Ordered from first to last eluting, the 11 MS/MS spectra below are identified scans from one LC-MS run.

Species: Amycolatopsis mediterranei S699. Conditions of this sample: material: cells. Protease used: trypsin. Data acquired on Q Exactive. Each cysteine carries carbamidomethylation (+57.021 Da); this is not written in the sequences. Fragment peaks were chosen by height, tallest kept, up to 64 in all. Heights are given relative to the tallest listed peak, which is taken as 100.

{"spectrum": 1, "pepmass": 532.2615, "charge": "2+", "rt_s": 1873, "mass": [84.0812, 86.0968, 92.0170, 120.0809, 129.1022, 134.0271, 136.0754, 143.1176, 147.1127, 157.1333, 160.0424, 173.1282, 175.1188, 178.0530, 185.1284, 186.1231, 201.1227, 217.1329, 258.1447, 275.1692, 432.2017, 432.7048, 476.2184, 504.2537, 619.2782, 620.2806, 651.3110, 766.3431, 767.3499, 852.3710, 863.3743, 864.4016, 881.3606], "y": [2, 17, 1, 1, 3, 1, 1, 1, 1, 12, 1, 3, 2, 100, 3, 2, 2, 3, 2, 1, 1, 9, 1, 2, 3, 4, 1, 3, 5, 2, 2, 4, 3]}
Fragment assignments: 86.0968 imm L/I | 120.0809 imm F | 173.1282 a(2) | 175.1188 y(1) | 201.1227 b(2) | 432.2017 y(7)^2+ | 504.2537 y(4) | 619.2782 y(5) | 766.3431 y(6)
Sequences that fit: {"ISPFDNQSR": 0.99}
Modified residues: none; Bonds covered: 5 of 8; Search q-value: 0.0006; Protein's organism: Amycolatopsis mediterranei

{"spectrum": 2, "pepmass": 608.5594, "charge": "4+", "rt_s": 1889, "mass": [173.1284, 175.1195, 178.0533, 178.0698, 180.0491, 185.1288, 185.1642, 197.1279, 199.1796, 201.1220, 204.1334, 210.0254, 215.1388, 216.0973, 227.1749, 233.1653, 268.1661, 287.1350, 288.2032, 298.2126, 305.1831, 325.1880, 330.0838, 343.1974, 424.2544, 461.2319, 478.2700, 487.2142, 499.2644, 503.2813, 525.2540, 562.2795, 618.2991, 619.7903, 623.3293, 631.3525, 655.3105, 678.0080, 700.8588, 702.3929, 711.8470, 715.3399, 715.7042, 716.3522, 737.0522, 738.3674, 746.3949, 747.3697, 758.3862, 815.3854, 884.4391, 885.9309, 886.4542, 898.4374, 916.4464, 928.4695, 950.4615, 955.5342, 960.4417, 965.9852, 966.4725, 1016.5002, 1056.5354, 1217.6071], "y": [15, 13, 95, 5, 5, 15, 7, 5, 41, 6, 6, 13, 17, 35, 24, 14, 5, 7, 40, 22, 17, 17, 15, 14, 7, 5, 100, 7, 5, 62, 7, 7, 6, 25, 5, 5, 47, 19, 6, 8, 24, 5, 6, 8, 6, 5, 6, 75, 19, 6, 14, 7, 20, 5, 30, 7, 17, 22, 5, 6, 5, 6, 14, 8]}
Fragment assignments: 204.1334 y(2) | 216.0973 b(3) | 268.1661 internal PGL | 287.1350 b(4) | 305.1831 y(3) | 325.1880 internal PGLG | 343.1974 internal GALT | 487.2142 internal KDDQ | 503.2813 y(5) | 618.2991 y(6) | 678.0080 y(20)^3+ | 715.7042 y(21)^3+ | 746.3949 y(7) | 758.3862 y(23)^3+ | 898.4374 b(19)-18^2+ | 916.4464 y(18)^2+ | 950.4615 y(9) | 965.9852 y(19)^2+ | 1016.5002 y(20)^2+ | 1217.6071 y(12)
Sequences that fit: {"SAGALTVGAKDDQPGLGM(+15.99)KDPTTGK": 0.99}
Modified residues: oxidation on M18; Bonds covered: 13 of 24; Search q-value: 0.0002; Protein's organism: Amycolatopsis mediterranei

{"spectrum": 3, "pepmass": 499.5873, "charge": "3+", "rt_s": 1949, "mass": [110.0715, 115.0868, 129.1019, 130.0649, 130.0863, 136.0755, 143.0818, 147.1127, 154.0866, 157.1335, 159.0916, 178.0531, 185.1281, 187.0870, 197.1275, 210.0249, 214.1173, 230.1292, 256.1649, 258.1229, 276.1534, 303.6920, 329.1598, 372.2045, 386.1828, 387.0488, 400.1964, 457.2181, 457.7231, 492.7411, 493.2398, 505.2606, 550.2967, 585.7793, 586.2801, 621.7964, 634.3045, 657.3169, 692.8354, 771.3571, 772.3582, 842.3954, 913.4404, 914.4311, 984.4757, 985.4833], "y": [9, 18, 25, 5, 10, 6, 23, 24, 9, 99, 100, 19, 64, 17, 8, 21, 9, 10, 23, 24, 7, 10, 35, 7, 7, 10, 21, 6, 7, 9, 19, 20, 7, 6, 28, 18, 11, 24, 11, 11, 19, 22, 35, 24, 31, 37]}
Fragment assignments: 110.0715 imm H | 115.0868 internal AA-28 | 129.1019 y(1)-18 | 130.0863 y(1)-17 | 143.0818 internal AA | 147.1127 y(1) | 157.1335 a(2) | 159.0916 imm W | 185.1281 b(2) | 214.1173 internal AAA | 230.1292 internal AW-28 | 256.1649 b(3) | 258.1229 internal AW | 276.1534 y(2) | 329.1598 internal AAW | 386.1828 y(7)^2+ | 400.1964 internal AAAW | 457.2181 y(9)^2+ | 457.7231 y(9)^2+ M+1 | 492.7411 y(10)^2+ | 505.2606 y(5) | 585.7793 y(11)^2+ | 634.3045 y(6) | 771.3571 y(7) | 842.3954 y(8) | 913.4404 y(9) | 984.4757 y(10) | 985.4833 y(10) M+1
Sequences that fit: {"LAAAWAAAHETGAEK": 0.99}
Modified residues: none; Bonds covered: 11 of 14; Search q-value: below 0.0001; Protein's organism: Amycolatopsis mediterranei

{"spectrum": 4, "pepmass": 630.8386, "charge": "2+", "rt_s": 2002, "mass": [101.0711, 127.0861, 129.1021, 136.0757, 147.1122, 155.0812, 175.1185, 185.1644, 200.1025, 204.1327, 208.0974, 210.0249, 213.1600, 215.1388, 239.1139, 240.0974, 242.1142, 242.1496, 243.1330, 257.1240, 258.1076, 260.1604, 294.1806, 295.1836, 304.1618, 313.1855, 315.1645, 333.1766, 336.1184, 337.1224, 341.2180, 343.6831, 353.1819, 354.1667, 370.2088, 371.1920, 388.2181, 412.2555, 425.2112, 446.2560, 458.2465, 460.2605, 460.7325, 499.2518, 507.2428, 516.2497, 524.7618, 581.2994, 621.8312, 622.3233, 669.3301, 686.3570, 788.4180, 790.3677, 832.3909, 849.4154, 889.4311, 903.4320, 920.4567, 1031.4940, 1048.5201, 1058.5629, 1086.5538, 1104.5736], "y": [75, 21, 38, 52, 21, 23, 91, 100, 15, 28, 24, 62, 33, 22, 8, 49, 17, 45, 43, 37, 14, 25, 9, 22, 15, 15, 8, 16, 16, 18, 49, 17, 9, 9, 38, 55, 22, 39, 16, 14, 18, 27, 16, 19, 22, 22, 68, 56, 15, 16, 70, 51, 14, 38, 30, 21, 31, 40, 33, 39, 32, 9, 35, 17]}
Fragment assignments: 101.0711 imm Q | 136.0757 imm Y | 175.1185 y(1) | 185.1644 a(2) | 200.1025 internal QA | 213.1600 b(2) | 242.1496 internal IQ | 304.1618 y(2) | 313.1855 internal IQA | 341.2180 b(3) | 343.6831 y(5)^2+ | 412.2555 b(4) | 425.2112 y(6)^2+ | 460.2605 y(3) | 460.7325 y(7)^2+ | 516.2497 y(8)-17^2+ | 524.7618 y(8)^2+ | 581.2994 y(9)^2+ | 621.8312 parent-18^2+ | 622.3233 parent-17^2+ | 669.3301 y(5)-17 | 686.3570 y(5) | 832.3909 y(6)-17 | 849.4154 y(6) | 903.4320 y(7)-17 | 920.4567 y(7) | 1031.4940 y(8)-17 | 1048.5201 y(8) | 1058.5629 a(9) | 1086.5538 b(9)
Sequences that fit: {"VIQAYPERER": 0.99}
Modified residues: none; Bonds covered: 8 of 9; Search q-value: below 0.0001; Protein's organism: Amycolatopsis mediterranei

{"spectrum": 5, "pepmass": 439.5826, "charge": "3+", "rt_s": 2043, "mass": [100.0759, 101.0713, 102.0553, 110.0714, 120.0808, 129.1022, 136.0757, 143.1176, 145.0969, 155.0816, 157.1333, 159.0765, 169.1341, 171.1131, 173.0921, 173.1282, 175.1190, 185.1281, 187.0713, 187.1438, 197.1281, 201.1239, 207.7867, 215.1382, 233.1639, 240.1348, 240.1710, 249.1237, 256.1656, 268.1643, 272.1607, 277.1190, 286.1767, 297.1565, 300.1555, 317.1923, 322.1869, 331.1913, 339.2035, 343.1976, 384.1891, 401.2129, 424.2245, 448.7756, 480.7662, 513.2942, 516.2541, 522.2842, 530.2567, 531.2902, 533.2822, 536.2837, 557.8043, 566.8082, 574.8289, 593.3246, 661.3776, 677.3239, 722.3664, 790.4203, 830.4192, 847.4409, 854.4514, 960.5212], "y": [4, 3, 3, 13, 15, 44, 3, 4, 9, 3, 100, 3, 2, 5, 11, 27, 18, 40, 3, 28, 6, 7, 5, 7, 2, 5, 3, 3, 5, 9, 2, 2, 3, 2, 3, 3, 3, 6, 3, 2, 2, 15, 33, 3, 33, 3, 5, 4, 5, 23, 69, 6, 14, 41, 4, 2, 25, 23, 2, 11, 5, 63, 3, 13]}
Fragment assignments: 102.0553 imm E | 120.0808 imm F | 143.1176 internal IG-28 | 145.0969 internal AT-28 | 155.0816 internal AT-18 | 157.1333 a(2) | 159.0765 internal GE-28 | 171.1131 internal IG | 173.0921 internal AT | 175.1190 y(1) | 185.1281 b(2) | 187.0713 internal GE | 187.1438 internal TI-28 | 197.1281 internal TI-18 | 215.1382 internal TI | 256.1656 b(3) | 268.1643 internal LAT-18 | 272.1607 internal TIG | 286.1767 internal LAT | 300.1555 internal IGE | 322.1869 y(2) | 331.1913 y(5)^2+ | 339.2035 b(4)-18 | 343.1976 internal ATIG | 424.2245 y(7)^2+ | 480.7662 y(8)^2+ | 516.2541 y(4)-17 | 522.2842 y(9)-18^2+ | 531.2902 y(9)^2+ | 533.2822 y(4) | 557.8043 y(10)-18^2+ | 566.8082 y(10)^2+ | 661.3776 y(5) | 790.4203 y(6) | 830.4192 y(7)-17 | 847.4409 y(7) | 960.5212 y(8)
Sequences that fit: {"ALATIGEKPNFR": 0.99}
Modified residues: none; Bonds covered: 9 of 11; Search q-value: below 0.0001; Protein's organism: Amycolatopsis mediterranei

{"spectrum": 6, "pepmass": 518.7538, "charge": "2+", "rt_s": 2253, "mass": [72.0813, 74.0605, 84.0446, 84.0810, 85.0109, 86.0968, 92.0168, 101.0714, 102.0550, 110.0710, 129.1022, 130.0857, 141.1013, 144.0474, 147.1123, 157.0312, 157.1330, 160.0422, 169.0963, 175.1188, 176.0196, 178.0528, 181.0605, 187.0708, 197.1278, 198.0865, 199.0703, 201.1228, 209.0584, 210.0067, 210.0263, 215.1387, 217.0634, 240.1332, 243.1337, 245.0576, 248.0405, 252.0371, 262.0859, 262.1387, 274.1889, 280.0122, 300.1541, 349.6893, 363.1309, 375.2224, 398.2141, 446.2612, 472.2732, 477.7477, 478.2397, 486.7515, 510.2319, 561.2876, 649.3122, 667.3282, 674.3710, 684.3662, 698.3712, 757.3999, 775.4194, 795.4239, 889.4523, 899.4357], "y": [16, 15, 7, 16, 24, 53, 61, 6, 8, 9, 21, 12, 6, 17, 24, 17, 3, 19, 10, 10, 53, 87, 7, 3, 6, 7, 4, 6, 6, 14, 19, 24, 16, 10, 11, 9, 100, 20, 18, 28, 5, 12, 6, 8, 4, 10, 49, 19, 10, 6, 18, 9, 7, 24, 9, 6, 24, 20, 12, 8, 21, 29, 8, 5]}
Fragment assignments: 74.0605 imm T | 84.0810 imm K-17 | 86.0968 imm L/I | 129.1022 y(1)-18 | 130.0857 y(1)-17 | 147.1123 y(1) | 198.0865 b(2)-64 | 245.0576 b(2)-17 | 262.0859 b(2) | 262.1387 y(2) | 300.1541 internal LDA | 363.1309 b(3) | 375.2224 y(3) | 446.2612 y(4) | 486.7515 parent-64^2+ | 510.2319 parent-17^2+ | 561.2876 y(5) | 674.3710 y(6) | 757.3999 y(7)-18 | 775.4194 y(7) | 889.4523 y(8)
Sequences that fit: {"M(+15.99)NTLDALDK": 0.99}
Modified residues: oxidation on M1; Bonds covered: 8 of 8; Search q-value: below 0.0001; Protein's organism: Amycolatopsis mediterranei

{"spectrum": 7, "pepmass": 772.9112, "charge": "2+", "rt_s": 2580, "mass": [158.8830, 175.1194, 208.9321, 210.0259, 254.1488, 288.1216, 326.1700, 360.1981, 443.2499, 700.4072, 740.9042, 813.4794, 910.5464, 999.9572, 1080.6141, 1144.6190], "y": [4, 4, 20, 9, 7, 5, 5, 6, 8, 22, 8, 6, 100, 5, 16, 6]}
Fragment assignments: 175.1194 y(1) | 254.1488 b(3)-18 | 360.1981 y(3) | 700.4072 y(7) | 740.9042 parent-64^2+ | 813.4794 y(8) | 910.5464 y(9) | 1080.6141 y(11)-64 | 1144.6190 y(11)
Sequences that fit: {"LSAESM(+15.99)PLGGLIANR": 0.90}
Modified residues: oxidation on M6; Bonds covered: 6 of 14; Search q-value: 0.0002; Protein's organism: Amycolatopsis mediterranei

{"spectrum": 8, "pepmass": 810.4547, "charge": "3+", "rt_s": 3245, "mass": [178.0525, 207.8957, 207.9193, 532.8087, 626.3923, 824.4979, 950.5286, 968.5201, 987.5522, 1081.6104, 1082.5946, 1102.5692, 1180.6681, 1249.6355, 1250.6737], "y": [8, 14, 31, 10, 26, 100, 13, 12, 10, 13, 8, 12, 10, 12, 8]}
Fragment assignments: 532.8087 b(11)-17^2+ | 626.3923 y(6) | 824.4979 y(8) | 950.5286 b(10)-18 | 968.5201 b(10) | 987.5522 y(9) | 1081.6104 b(11) | 1102.5692 y(10) | 1180.6681 b(12) | 1249.6355 y(11)
Sequences that fit: {"EASGLKLPATLVFDYPTPVALAR": 0.90}
Modified residues: none; Bonds covered: 7 of 22; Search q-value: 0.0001; Protein's organism: Amycolatopsis mediterranei

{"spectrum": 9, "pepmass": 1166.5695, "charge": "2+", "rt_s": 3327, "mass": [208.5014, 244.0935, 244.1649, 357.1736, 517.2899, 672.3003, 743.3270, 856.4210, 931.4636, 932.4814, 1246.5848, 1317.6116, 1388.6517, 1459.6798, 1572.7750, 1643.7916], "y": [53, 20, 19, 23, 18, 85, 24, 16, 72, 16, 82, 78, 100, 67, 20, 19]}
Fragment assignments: 244.0935 b(2) | 244.1649 y(2) | 357.1736 b(3) | 517.2899 y(5) | 672.3003 b(6)-17 | 743.3270 b(7)-17 | 856.4210 b(8)-17 | 931.4636 y(9) | 1246.5848 y(12) | 1317.6116 y(13) | 1388.6517 y(14) | 1459.6798 y(15) | 1572.7750 y(16) | 1643.7916 y(17)
Sequences that fit: {"QDLFNAALAAAGEEPSTEATTPK": 0.99}
Modified residues: none; Bonds covered: 11 of 22; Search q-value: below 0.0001; Protein's organism: Amycolatopsis mediterranei

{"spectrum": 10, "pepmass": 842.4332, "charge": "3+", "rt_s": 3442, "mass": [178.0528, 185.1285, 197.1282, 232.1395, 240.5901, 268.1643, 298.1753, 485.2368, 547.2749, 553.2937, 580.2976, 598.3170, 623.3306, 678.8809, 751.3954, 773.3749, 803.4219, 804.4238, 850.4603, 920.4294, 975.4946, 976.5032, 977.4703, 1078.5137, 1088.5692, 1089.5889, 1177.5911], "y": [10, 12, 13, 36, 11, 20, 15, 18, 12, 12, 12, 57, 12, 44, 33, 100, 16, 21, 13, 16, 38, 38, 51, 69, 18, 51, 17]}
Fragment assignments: 185.1285 b(2) | 197.1282 internal VP | 232.1395 y(2) | 298.1753 internal PVT | 547.2749 y(5) | 553.2937 internal PVEQV | 580.2976 b(7)-18 | 598.3170 b(7) | 773.3749 y(7) | 920.4294 y(8) | 977.4703 y(9) | 1078.5137 y(10) | 1177.5911 y(11)
Sequences that fit: {"AIADAGVPVTPVEQVTGFPESLDGR": 0.90}
Modified residues: none; Bonds covered: 9 of 24; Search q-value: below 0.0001; Protein's organism: Amycolatopsis mediterranei

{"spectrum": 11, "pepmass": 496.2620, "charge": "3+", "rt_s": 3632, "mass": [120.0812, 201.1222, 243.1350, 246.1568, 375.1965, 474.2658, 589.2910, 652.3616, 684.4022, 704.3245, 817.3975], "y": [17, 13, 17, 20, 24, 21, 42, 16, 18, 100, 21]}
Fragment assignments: 201.1222 internal TV | 243.1350 internal LE | 246.1568 y(2) | 375.1965 y(3) | 474.2658 y(4) | 589.2910 y(5) | 652.3616 b(7)-18 | 704.3245 y(6) | 817.3975 y(7)
Sequences that fit: {"GATVLEVIDDVEAR": 0.90}
Modified residues: none; Bonds covered: 6 of 13; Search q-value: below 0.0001; Protein's organism: Amycolatopsis mediterranei